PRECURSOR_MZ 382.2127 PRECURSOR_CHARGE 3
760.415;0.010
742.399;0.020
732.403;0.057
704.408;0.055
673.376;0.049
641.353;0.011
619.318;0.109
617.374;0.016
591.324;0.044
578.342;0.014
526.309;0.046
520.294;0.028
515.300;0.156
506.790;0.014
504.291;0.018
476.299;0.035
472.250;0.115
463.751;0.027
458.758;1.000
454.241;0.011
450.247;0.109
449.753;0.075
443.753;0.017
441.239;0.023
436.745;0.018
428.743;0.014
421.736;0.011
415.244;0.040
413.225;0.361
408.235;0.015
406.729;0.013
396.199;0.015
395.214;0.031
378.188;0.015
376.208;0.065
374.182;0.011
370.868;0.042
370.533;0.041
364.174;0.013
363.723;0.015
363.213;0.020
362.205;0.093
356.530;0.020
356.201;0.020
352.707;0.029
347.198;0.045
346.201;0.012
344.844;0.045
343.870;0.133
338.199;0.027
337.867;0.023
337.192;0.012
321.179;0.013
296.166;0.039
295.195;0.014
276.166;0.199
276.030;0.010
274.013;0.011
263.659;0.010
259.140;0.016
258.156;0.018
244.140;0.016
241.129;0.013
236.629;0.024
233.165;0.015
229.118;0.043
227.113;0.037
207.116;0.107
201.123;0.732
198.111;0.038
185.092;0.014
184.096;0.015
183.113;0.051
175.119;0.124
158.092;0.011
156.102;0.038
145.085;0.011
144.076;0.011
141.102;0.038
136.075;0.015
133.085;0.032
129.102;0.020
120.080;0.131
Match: DLSRFIHTR (secure, 99%)
Formula: C50H81N17O14; Error: +1.2 ppm; Intensity explained: 78%; Cleavages seen: 8 of 8; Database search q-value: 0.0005; Source protein: Serine/threonine-protein kinase ULK3 (ULK3, Q6PHR2); Position in protein: 98-106; Protein's organism: Homo sapiens; Measured neutral mass: 1143.616 Da; Stretches of unproven order: none
Assignments:
120.08	imm F
158.09	y_1-NH3
175.12	y_1
198.11	y_3-H2O++
201.12	a_2
207.12	y_3++
229.12	b_2
236.63	b_4++
244.14	int. SR
258.16	y_2-H2O
259.14	y_2-NH3
263.66	y_4++
276.17	y_2
337.19	y_5++
343.87	y_8+++
376.21	parent-H2O+++
395.21	y_3-H2O
396.20	y_3-NH3
406.73	y_6-NH3++
413.23	y_3
415.24	y_6++
449.75	y_7-H2O++
450.25	y_7-NH3++
454.24	b_4-H2O
458.76	y_7++
472.25	b_4
504.29	int. LSRF
506.79	y_8-NH3++
515.30	y_8++
526.31	y_4
591.32	a_5
619.32	b_5
673.38	y_5
704.41	a_6
732.40	b_6

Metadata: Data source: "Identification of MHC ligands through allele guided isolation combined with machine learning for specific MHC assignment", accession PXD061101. Sample organism: Homo sapiens. Sample details: strain: LP-1; material: cell line MHC class I immunopeptides; extract: 35% acetonitrile C18 elution. Data were acquired on peptides that had not been treated with a protease. Instrument: Q Exactive, HCD.